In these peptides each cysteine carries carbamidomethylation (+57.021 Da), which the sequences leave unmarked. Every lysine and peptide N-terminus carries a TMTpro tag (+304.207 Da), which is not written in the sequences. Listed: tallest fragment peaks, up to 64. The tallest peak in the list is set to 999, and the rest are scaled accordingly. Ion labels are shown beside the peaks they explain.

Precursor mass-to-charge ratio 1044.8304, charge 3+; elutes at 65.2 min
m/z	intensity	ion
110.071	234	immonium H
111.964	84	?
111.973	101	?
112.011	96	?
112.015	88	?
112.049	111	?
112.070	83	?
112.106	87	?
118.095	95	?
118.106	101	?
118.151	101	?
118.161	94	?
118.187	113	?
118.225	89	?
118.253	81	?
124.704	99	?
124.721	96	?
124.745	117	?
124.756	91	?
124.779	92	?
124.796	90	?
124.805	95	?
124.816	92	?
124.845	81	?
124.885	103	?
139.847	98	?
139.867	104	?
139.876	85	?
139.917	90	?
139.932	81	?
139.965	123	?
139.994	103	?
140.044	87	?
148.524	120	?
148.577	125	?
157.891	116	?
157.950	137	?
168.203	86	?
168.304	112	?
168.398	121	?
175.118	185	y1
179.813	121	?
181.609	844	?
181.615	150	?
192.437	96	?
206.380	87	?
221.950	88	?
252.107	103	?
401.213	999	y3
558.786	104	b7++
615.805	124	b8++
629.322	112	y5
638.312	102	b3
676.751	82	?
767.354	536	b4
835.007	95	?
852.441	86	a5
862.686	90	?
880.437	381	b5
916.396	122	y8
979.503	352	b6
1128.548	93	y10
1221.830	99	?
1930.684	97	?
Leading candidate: MSDEIVHNLDGCEISLVGDDLDPER (90%)
Modified residues: only the fixed ones | Molecular formula: C124[13C]7H211N33[15N]2O49S2 | Calculated mass: 3131.4712 Da | Precursor error: -0.6 ppm | Share of listed intensity explained: 37% | Bond coverage: 11 of 24 | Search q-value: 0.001 | Protein match: Calsyntenin-3 (CLSTN3, Q9BQT9) | Order not fixed by the main ion series: M1-D3, L9-S15, L16-V17, G18-D20, L21-D22, P23-E24

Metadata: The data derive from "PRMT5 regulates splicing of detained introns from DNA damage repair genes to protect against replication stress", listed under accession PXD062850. Sample species: Homo sapiens. Recorded for this sample: material: Merkel cell carcinoma cells. The digesting enzyme was trypsin. How were the spectra acquired? On Orbitrap Eclipse, using HCD.